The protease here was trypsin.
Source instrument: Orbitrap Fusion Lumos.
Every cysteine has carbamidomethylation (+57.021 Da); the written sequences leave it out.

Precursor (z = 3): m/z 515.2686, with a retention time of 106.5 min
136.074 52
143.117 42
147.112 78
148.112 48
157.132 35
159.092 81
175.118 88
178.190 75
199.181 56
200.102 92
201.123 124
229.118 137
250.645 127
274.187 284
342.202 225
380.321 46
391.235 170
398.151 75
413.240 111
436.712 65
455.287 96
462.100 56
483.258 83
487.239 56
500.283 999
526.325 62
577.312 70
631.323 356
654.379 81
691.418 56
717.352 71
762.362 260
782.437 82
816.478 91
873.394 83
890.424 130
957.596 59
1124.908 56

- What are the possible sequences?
  1. LDLIAQQMMPEVR (high, 99%)

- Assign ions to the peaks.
  500.283 -> y4; 631.323 -> y5; 274.187 -> y2; 762.362 -> y6; 342.202 -> b3; 229.118 -> b2; 890.424 -> y7; 250.645 -> y4^2; 201.123 -> a2; 413.240 -> internal DLIA; 455.287 -> b4; 200.102 -> internal AQ; 175.118 -> y1; 873.394 -> y7-NH3; 483.258 -> y4-NH3; 782.437 -> b7; 654.379 -> b6; 436.712 -> y7-H2O^2; 526.325 -> b5

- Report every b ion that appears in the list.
  b2, b3, b4, b5, b6 and b7.

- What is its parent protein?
  V-type proton ATPase subunit E 1 (ATP6V1E1, P36543), residues 200 to 212.

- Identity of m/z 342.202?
  m/z 342.202, ion b3, the first 3 residues (LDL), charge 1+.